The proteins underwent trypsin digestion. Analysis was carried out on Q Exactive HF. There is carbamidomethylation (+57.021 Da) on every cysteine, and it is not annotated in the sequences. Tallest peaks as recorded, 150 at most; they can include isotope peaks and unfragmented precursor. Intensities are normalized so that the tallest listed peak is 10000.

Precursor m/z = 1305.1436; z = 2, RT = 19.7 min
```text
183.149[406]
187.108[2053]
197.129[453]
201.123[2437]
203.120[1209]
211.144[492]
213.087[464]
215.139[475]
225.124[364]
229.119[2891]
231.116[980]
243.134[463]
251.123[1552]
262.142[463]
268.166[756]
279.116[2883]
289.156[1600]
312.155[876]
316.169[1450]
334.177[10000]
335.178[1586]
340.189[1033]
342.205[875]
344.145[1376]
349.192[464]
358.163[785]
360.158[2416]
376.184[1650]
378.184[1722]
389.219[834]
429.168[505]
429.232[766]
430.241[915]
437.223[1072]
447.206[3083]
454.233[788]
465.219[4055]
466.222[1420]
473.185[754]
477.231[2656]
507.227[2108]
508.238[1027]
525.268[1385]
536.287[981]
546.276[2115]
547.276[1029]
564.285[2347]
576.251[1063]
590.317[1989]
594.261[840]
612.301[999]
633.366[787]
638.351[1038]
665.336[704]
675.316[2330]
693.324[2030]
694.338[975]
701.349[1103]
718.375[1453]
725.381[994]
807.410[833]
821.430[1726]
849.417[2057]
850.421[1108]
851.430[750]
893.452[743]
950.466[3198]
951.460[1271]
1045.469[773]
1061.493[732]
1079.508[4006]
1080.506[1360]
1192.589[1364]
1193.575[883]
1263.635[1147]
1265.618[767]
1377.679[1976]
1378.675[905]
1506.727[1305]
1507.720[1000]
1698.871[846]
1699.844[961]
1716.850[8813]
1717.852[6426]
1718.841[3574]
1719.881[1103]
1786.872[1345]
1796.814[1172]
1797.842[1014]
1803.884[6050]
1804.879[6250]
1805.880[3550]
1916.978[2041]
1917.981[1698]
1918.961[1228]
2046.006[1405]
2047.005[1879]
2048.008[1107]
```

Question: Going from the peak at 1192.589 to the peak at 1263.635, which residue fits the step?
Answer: Here the gap is 71.046, a match for alanine (A) with its residue mass of 71.037.

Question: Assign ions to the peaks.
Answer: {"262.142": "y2", "376.184": "y3", "477.231": "y4", "590.317": "y5", "718.375": "y6", "849.417": "y7", "950.466": "y8", "1079.508": "y9", "1192.589": "y10", "1263.635": "y11", "1377.679": "y12", "1506.727": "y13", "1716.850": "y15", "1803.884": "y16", "1916.978": "y17", "2046.006": "y18", "187.108": "b2", "334.177": "b3", "465.219": "b4", "564.285": "b5", "693.324": "b6", "893.452": "b8", "701.349": "y6-NH3", "1061.493": "y9-H2O", "1699.844": "y15-NH3", "1786.872": "y16-NH3", "316.169": "b3-H2O", "447.206": "b4-H2O", "546.276": "b5-H2O", "675.316": "b6-H2O", "437.223": "a4", "665.336": "a6", "183.149": "int PL-CO", "197.129": "int LT-H2O", "201.123": "int IS", "203.120": "int MV-CO", "211.144": "int PL", "215.139": "int LT", "225.124": "int EI-H2O", "229.119": "int VE", "231.116": "int MV", "243.134": "int EI", "251.123": "int FM-CO", "279.116": "int FM", "340.189": "int PLE", "342.205": "int VEI", "360.158": "int MVE", "378.184": "int VFM", "454.233": "int PLEN", "507.227": "int FMVE", "525.268": "int PLENA", "638.351": "int PLENAI", "335.178": "b3 M+1", "466.222": "b4 M+1", "547.276": "b5-H2O M+1", "850.421": "y7 M+1", "851.430": "y7 M+2", "1080.506": "y9 M+1", "1378.675": "y12 M+1", "1507.720": "y13 M+1", "1717.852": "y15 M+1", "1804.879": "y16 M+1", "1805.880": "y16 M+2", "1917.981": "y17 M+1", "2047.005": "y18 M+1", "2048.008": "y18 M+2"}

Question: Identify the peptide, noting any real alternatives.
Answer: SVFMVEISPLENAIETMQLTNDK
Estimated probability: 0.99

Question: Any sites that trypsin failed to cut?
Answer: Zero.

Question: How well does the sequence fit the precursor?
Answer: -1.5 ppm, based on a calculated m/z of 1305.1455.

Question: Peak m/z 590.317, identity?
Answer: Peak at m/z 590.317, assigned y5: the last 5 residues (LTNDK), charge 1+.